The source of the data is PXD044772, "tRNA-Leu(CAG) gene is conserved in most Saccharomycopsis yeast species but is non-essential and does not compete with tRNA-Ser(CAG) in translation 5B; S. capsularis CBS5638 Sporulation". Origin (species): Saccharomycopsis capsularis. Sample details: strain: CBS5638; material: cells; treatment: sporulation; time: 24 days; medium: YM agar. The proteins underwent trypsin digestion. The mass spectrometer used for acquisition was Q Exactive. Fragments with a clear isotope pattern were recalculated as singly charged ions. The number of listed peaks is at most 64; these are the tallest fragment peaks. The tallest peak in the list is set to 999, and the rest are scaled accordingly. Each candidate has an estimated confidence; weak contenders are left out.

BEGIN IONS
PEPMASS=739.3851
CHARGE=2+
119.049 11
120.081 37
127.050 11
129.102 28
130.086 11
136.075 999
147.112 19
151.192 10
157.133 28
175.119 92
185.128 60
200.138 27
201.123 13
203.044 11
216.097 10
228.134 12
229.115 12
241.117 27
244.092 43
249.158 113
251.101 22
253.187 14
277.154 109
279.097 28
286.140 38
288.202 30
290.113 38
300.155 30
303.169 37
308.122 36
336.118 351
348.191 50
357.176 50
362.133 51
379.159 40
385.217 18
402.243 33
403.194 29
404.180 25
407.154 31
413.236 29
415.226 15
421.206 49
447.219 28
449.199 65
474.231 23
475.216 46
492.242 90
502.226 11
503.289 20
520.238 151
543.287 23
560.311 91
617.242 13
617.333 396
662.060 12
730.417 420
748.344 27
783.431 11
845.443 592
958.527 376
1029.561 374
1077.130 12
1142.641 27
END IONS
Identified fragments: imm Y at 136.075, internal LA-CO at 157.133, y1+ at 175.119, internal LA at 185.128, internal NL-CO at 200.138, internal ID-CO at 201.123, internal TN at 216.097, internal NL at 228.134, internal ID at 229.115, internal YL-CO at 249.158, internal DY-CO at 251.101, internal YL at 277.154, internal DY at 279.097, internal DLG at 286.140, y2+ at 288.202, internal AID at 300.155, a3+ at 308.122, b3+ at 336.118, internal YLA at 348.191, y3-NH3+ at 385.217, y3+ at 402.243, internal LAID at 413.236, a4+ at 421.206, b4+ at 449.199, a5+ at 492.242, b5-H2O+ at 502.226, y4+ at 503.289, b5+ at 520.238, y5-NH3+ at 543.287, y5+ at 560.311, y6+ at 617.333, y7+ at 730.417, b7+ at 748.344, y8+ at 845.443, y9+ at 958.527, y10+ at 1029.561, y11+ at 1142.641
Proposed sequence: GDYLAIDLGGTNLR
Match probability: 0.99
Alternative assignments: none close
Elemental formula: C64H104N18O22
Precursor error: -1.1 ppm
Share of listed intensity explained: 88%
Bond coverage: 11 of 13
Residues the ladder does not order: G1-Y3